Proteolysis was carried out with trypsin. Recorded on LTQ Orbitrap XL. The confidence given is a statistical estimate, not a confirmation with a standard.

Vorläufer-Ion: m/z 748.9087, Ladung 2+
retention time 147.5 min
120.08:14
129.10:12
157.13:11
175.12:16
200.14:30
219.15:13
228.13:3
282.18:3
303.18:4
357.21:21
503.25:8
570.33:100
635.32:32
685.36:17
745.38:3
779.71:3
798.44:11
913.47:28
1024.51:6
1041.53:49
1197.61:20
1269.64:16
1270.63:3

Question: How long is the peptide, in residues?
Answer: Length: 14 residues.

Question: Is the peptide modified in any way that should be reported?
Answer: Negative.

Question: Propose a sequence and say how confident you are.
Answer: VSLGVQDLDPAVQR (0.99)

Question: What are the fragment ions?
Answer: 175.12 = y1; 200.14 = internal VQ-CO; 228.13 = internal VQ; 282.18 = b3-H2O; 303.18 = y2; 357.21 = b4; 570.33 = y5; 685.36 = y6; 798.44 = y7; 913.47 = y8; 1024.51 = y9-NH3; 1041.53 = y9; 1197.61 = y11

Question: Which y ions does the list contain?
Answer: y1, y2, y5, y6, y7, y8, y9 and y11.

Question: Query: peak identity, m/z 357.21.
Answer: m/z 357.21 is labelled b4, which refers to the first 4 residues (VSLG), charge 1+.